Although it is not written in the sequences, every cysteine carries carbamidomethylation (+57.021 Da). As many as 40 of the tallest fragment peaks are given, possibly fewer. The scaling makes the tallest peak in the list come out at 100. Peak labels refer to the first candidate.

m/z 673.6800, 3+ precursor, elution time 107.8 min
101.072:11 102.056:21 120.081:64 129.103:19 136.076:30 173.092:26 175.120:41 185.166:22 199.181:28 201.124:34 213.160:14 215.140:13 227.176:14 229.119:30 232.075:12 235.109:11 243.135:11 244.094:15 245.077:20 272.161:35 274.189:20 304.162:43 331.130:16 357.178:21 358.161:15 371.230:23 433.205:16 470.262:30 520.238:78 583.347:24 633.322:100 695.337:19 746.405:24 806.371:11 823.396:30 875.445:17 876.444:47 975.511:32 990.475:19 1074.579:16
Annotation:
  175.12 y1
  304.16 y2
  433.21 y3
  520.24 y4
  633.32 y5
  746.41 y6
  875.45 y7
  990.48 y8
  227.18 b2
  470.26 b4
  583.35 b5
  199.18 a2
  201.12 internal IS
  215.14 internal EI-CO
  243.14 internal EI
  244.09 internal NE
  245.08 internal DE
  357.18 internal LNE
  358.16 internal DEI
  102.06 immonium E
  120.08 immonium F
Match: LLNEIIADFDEIISEER - 99%
Modified residues: none; Formula: C89H143N21O32; Theoretical neutral mass: 2018.0208 Da; Precursor error: -1.3 ppm; Share of listed intensity explained: 60%; Bonds covered: 11 of 16; Protein: Adenylate cyclase type 6 (ADCY6, O43306); Location: 1007-1023; Species: Homo sapiens; Observed mass: 2018.018 Da; Order taken from the database: N3-E4, I6-F9

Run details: The sample was sourced from Homo sapiens. Sample details: material: kidney tissue; method: LC-MS/MS, Q Exactive HF. Proteins were subjected to digestion with trypsin. Fragmentation: HCD.